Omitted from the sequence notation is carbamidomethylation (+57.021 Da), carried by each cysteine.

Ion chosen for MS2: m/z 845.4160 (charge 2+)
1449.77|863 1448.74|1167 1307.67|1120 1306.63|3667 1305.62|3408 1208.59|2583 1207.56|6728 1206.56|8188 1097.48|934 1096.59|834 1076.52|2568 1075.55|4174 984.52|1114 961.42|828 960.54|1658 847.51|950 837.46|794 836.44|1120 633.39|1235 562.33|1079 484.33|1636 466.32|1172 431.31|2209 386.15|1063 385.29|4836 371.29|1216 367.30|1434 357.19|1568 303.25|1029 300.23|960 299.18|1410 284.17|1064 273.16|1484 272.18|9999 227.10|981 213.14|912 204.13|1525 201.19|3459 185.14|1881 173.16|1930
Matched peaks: y2 +GK = 204.13 | y3 +V = 303.25 | y5 +GA = 431.31 | y6 +M = 562.33 | y7 +A = 633.39 | y10 +DPD = 960.54 | y11 +D = 1075.55 | y12 +M = 1206.56 | y13 +V = 1305.62 | b2 +SL = 201.19 | b3 +A = 272.18 | b4 +L = 385.29 | b5 +V = 484.33 | b4-H2O = 367.30 | b5-H2O = 466.32 | a2 = 173.16 | y4-NH3 or a4 = 357.19 | precursor-H2O^2 = 836.44 | b4 M+1 = 386.15 | y10 M+1 = 961.42 | y11 M+1 = 1076.52 | y12 M+1 = 1207.56
Hits:
1. SLALVMDDPDAMGAVGK: almost certain, 99%
Error: +3.6 ppm
Intensity explained: 72%
Organism: Nitrosopumilus maritimus
Observed mass: 1688.817 Da

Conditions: Organism(s): Nitrosopumilus maritimus SCM1. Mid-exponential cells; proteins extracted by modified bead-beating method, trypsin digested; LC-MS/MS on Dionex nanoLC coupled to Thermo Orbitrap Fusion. Experimental condition: strain: SCM1; material: whole cells; medium: trace metal clean medium with 1 mM ammonia. Peptides were produced with trypsin as the protease. The peptides were measured on Orbitrap Fusion. Fragment m/z values are accurate only to about 0.5.